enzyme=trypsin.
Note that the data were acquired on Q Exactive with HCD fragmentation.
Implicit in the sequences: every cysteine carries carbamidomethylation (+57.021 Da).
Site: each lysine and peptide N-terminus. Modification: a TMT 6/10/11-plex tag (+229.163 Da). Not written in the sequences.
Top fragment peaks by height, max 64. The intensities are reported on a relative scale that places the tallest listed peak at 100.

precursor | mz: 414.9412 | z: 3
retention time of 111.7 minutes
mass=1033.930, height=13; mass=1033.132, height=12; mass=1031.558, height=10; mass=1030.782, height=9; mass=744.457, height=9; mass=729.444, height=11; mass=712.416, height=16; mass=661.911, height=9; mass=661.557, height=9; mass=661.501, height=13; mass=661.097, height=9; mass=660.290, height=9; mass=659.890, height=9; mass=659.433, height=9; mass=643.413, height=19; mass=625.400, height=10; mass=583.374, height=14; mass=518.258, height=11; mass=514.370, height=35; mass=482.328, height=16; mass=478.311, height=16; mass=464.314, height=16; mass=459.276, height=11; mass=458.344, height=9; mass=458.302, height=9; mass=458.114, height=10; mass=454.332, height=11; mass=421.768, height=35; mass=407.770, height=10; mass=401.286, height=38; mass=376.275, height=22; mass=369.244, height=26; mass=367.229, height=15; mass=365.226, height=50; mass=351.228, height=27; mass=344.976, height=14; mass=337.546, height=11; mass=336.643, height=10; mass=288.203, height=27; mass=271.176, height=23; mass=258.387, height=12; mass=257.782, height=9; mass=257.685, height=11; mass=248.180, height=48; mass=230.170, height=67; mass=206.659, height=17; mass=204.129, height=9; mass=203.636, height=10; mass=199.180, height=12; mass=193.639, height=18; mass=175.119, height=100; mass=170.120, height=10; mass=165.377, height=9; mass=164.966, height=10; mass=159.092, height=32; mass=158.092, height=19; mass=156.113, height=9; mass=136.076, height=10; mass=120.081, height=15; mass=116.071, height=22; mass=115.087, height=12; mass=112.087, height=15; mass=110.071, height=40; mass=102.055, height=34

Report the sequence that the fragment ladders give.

At charge 3+, a precursor m/z of 414.9412 gives a neutral mass of 1241.802 Da.

Stepping through the y ions from the C-terminus, beginning from water plus a proton (19.018):
y1 175.119: +156.101 = R
y2 288.203: +113.084 = L/I
y3 401.286: +113.083 = L/I
y4 514.370: +113.084 = L/I
y5 643.413: +129.043 = E
y6 744.457: +101.044 = T
From the end of the y ladder to the whole peptide (MH+): 498.35 = a gap that could be L/I + R, after taking off the terminal +229.16

These singly charged ions give only part of the sequence: {498.35}TELLLR. L = Leu or Ile.

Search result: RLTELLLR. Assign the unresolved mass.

(tmt)-RL weighs 498.348, for the gap of 498.35.
Whole peptide: calculated 1241.802 Da, measured 1241.802.

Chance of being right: 99%
Peak assignments:
- 175.119: y1
- 230.170: cleaved tag
- 365.226: b4²⁺
- 401.286: y3
- 514.370: y4
- 421.768: b5²⁺
- 102.055: imm(E)
- 288.203: y2
- 271.176: y2-NH3
- 158.092: y1-NH3
- 643.413: y5
- 193.639: b1²⁺
- 478.311: b6²⁺
- 482.328: b2-NH3
- 712.416: b4-NH3
- 112.087: imm(R-NH3)
- 583.374: b3-NH3
- 729.444: b4
- 257.685: y4²⁺
- 625.400: y5-H2O
- 744.457: y6